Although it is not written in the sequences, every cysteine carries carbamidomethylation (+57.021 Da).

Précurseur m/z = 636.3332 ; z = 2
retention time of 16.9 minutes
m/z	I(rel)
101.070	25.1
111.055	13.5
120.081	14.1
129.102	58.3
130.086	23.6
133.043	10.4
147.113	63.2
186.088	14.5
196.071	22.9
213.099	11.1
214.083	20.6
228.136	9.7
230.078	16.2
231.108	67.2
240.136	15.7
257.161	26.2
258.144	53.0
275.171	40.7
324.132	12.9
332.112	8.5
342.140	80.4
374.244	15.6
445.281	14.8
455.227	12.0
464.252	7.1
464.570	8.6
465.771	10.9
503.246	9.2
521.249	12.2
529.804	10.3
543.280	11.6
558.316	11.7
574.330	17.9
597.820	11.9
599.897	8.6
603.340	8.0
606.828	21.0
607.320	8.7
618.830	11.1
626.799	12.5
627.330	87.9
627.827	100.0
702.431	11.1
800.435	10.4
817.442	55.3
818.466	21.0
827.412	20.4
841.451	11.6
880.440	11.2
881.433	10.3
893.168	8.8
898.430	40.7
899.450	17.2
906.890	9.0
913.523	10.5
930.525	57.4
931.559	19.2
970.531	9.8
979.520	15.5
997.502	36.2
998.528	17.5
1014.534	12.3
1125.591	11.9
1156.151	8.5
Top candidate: [Acetyl]-NGQIDKEAVQK (prob. 0.99)
Modified residues: acetylation on the N-terminus | Molecular formula: C53H90N16O20 | Theoretical neutral mass: 1270.6517 Da | Error: +0.1 ppm | Source protein: ATP-dependent 6-phosphofructokinase, platelet type (PFKP, Q01813)
Assignments:
m/z 627.83: prec-NH3²⁺
m/z 627.33: prec-H2O²⁺
m/z 342.14: b3
m/z 147.11: y1
m/z 129.10: y1-H2O
m/z 930.53: y8
m/z 817.44: y7
m/z 258.14: y2-NH3
m/z 898.43: b8
m/z 275.17: y2
m/z 997.50: b9
m/z 257.16: y2-H2O
m/z 101.07: immonium Q
m/z 130.09: y1-NH3
m/z 196.07: b2-H2O
m/z 214.08: b2
m/z 574.33: y5
m/z 374.24: y3
m/z 445.28: y4
m/z 186.09: a2
m/z 324.13: b3-H2O
m/z 455.23: b4
m/z 558.32: y10²⁺
m/z 702.43: y6
m/z 465.77: y8²⁺
m/z 800.44: y7-NH3
m/z 529.80: y9²⁺
m/z 228.14: VQ internal

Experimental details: This sample is of Homo sapiens origin. Protease used: trypsin. Fragmentation type: HCD.